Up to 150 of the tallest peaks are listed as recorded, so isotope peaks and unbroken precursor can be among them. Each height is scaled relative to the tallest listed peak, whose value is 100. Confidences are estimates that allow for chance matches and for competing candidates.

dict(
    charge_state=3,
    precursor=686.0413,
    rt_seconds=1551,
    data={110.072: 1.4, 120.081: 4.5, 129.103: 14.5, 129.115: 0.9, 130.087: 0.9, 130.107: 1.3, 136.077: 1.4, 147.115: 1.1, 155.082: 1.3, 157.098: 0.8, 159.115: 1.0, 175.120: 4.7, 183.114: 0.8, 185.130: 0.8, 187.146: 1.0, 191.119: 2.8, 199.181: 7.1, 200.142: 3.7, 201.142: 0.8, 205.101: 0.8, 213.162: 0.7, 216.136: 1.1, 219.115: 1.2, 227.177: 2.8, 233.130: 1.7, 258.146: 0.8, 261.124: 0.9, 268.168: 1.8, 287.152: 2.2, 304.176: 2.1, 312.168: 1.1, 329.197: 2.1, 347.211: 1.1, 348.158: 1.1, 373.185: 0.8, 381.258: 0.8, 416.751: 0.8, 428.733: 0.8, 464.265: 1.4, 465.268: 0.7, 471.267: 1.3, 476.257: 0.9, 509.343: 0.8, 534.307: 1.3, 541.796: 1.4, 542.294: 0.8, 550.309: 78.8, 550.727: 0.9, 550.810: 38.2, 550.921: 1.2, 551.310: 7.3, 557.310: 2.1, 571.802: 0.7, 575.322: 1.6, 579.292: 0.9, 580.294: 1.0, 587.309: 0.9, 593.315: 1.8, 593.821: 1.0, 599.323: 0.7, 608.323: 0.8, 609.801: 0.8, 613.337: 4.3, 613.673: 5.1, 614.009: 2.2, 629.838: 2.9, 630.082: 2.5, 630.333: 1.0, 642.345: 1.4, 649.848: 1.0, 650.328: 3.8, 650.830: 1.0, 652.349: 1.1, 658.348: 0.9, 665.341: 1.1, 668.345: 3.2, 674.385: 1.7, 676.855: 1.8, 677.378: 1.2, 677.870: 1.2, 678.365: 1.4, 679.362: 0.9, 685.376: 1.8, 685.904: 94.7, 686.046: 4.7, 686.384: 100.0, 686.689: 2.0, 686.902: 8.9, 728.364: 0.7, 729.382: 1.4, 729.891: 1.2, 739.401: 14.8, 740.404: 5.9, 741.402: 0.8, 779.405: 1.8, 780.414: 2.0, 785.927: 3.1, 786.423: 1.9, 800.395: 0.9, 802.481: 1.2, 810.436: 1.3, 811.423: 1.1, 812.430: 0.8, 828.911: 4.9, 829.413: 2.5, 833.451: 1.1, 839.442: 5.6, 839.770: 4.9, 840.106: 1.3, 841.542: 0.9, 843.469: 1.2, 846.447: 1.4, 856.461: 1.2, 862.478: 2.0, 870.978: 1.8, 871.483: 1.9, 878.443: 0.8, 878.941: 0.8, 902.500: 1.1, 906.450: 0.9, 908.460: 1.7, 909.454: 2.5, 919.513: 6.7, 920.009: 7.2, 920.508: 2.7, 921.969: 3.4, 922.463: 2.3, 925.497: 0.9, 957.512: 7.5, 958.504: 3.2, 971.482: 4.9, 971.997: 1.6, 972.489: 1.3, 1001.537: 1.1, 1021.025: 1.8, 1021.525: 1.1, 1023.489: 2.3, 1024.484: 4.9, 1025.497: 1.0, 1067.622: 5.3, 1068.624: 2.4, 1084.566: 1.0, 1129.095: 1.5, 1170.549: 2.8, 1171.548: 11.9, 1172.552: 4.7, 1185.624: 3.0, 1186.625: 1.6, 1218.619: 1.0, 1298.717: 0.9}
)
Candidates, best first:
#1 FAPGILKDDPRVEQAMLR, 99%
Calculated mass: 2055.0935 Da; Precursor error: +4.1 ppm; Matched intensity: 31%; Taxon: Acididesulfobacillus acetoxydans; Precursor neutral mass: 2055.102 Da; Residues the ladder does not order: F1-A2, P10-R11, V12-L17
Explained peaks: y1 +R at 175.120; y7 at 846.447; y9 2+ +PR at 550.309; y11 2+ +DD at 665.341; y12 2+ +K at 729.382; y13 2+ +L at 785.927; y15 2+ +GI at 870.978; y16 2+ +P at 919.513; y16 3+ at 613.337; b2 +FA at 219.115; b4 +PG at 373.185; b9 at 957.512; y9-NH3 2+ at 541.796; y14-H2O 2+ at 833.451; y15-NH3 2+ at 862.478; b15-H2O 2+ at 810.436; a2 at 191.119; prec 3+ at 686.046; int. PGI at 268.168; immonium F at 120.081; immonium R at 129.115; y9-NH3 2+ isotope at 542.294; y9 2+ isotope at 550.810; y9 2+ 2nd isotope at 551.310; y16 3+ isotope at 613.673; y16 3+ 2nd isotope at 614.009; y13 2+ isotope at 786.423; y15 2+ isotope at 871.483; y16 2+ isotope at 920.009; y16 2+ 2nd isotope at 920.508
Likely co-fragmented peptide: AKFDETVDAAFR (2+, m/z 685.34): b2 at 200.142; b3 at 347.211; y4 at 464.265; y5 at 579.292; y6 at 678.365; y7 at 779.405; y10 at 1170.549

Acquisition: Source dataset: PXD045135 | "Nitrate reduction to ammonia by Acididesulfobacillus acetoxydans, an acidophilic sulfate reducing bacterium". The sample analysed here came from Acididesulfobacillus acetoxydans. The sample: strain: DSM 29876; material: cells; medium: anoxic basal medium with glycerol and yeast extract; time: mid-exponential phase; treatment: nitrate as electron acceptor (20 mM nitrate). Enzymatic digestion was performed using trypsin. The measurements used Orbitrap Exploris 480 as the mass spectrometer and HCD for fragmentation.